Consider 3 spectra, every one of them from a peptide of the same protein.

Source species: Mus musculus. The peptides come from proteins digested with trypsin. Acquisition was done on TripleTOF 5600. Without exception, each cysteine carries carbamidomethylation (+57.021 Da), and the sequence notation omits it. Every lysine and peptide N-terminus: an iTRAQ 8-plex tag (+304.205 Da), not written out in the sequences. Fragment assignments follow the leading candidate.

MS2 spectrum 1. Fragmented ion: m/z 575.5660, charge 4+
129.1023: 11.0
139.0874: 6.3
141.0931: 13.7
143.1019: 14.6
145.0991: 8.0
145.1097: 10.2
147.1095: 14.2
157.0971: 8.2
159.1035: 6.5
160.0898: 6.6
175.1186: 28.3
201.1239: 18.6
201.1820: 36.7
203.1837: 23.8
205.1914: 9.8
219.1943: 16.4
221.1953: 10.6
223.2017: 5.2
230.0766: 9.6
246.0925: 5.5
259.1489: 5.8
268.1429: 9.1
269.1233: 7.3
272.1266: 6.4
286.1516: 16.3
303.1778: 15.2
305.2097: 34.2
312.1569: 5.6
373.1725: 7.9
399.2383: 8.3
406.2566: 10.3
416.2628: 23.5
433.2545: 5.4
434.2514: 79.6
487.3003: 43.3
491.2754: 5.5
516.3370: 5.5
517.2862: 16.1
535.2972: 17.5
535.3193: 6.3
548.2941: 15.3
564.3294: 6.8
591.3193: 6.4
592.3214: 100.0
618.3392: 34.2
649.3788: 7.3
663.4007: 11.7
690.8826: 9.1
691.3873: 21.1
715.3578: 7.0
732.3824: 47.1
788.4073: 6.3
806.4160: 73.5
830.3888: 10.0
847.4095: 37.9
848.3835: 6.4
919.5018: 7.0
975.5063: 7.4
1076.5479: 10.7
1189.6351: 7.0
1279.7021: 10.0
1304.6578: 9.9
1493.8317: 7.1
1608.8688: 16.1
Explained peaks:
* 129.1023 = internal GV-CO
* 157.0971 = internal GV
* 175.1186 = y1
* 230.0766 = internal DN
* 246.0925 = internal NM
* 286.1516 = y2-NH3
* 303.1778 = y2
* 305.2097 = tag ion
* 373.1725 = internal TGVD
* 399.2383 = y3-NH3
* 406.2566 = a1
* 416.2628 = y3
* 434.2514 = b1
* 487.3003 = y4
* 517.2862 = b2-H2O
* 535.2972 = b2
* 564.3294 = a3
* 592.3214 = b3
* 618.3392 = y5
* 649.3788 = internal TKD
* 663.4007 = a4
* 690.8826 = y9++
* 691.3873 = b4
* 715.3578 = y6-NH3
* 732.3824 = y6
* 788.4073 = b5-H2O
* 806.4160 = b5
* 830.3888 = y7-NH3
* 847.4095 = y7
* 919.5018 = b6
* 1279.7021 = y8
* 1493.8317 = y10
* 1608.8688 = y11
Matches:
- ETGVDLTKDNMALQR - high

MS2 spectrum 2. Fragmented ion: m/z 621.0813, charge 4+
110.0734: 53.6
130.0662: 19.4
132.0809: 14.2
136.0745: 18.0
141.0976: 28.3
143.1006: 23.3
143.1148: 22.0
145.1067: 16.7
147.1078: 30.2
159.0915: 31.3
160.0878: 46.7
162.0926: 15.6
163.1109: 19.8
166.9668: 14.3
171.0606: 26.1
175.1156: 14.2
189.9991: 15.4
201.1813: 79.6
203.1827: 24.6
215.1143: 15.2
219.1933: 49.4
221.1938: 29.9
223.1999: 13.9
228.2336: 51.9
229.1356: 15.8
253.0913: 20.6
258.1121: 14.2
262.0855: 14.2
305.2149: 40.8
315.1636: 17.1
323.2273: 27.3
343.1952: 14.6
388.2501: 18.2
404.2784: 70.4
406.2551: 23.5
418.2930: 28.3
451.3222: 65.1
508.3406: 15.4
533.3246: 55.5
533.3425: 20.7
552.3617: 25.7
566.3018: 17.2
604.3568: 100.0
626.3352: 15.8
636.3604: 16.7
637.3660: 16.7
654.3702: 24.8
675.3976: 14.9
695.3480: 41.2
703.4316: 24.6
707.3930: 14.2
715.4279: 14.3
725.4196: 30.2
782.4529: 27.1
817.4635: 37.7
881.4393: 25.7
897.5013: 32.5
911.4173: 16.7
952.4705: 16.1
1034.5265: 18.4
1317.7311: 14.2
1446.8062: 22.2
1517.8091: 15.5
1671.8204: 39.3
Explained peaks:
* 110.0734 = imm. H
* 404.2784 = b1
* 451.3222 = y1
* 533.3246 = b2
* 552.3617 = y2
* 604.3568 = b3
* 703.4316 = b4
* 782.4529 = y4
* 817.4635 = b5
* 881.4393 = y13-NH3++
* 1034.5265 = y6
* 1317.7311 = y9
* 1517.8091 = y11
Matches:
- VEAVNM[+15.9949]AEGIIHDTETK - high

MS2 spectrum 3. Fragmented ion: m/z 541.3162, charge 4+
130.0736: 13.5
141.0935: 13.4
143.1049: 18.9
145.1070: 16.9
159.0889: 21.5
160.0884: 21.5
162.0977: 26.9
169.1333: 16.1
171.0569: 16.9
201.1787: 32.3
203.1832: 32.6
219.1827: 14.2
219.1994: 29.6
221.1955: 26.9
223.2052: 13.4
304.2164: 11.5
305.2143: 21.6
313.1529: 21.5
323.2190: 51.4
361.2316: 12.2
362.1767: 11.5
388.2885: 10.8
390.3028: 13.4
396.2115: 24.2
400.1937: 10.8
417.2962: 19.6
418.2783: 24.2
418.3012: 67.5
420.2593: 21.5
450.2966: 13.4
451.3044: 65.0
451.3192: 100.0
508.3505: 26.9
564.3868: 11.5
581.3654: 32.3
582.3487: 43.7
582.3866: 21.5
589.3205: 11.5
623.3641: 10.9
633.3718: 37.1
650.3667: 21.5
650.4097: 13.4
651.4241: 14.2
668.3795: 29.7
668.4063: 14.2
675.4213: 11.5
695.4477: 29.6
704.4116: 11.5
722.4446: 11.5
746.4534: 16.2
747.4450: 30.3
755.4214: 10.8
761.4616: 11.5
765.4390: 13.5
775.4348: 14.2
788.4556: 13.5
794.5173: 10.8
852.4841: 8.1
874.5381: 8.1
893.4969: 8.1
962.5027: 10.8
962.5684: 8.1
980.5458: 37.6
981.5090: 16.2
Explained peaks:
* 305.2143 = tag ion
* 313.1529 = internal PSQ
* 390.3028 = a1
* 418.3012 = b1
* 451.3192 = y1
* 581.3654 = b2
* 668.4063 = b3
* 695.4477 = y3
* 747.4450 = b4-H2O
* 765.4390 = b4
* 794.5173 = y4
* 852.4841 = b5
* 980.5458 = b6
Matches:
- LYSPSQIGAFVLMK - high

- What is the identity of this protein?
  Stress-70 protein, mitochondrial (Hspa9, P38647).

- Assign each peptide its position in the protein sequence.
  LYSPSQIGAFVLMK (160-173), ETGVDLTKDNMALQR (293-307), VEAVNMAEGIIHDTETK (579-595).

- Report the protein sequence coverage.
  46 of 679 residues; coverage 7%.